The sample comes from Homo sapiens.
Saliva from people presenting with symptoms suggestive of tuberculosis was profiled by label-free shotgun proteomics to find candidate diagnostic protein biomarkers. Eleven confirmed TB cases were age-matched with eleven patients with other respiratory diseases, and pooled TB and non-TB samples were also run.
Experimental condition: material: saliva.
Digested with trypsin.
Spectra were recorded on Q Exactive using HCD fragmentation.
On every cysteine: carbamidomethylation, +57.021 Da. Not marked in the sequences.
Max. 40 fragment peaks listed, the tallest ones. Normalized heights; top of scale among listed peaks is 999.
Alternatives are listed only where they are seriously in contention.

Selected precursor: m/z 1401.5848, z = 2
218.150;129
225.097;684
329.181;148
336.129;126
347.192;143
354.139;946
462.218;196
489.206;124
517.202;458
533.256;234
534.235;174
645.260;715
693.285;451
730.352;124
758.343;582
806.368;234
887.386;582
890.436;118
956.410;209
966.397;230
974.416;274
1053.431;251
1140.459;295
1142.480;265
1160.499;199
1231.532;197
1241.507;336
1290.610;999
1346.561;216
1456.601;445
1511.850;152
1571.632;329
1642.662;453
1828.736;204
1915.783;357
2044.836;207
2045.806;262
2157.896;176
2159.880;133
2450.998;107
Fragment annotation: no assignments
Candidate: no reliable match
Observed mass: 2801.155 Da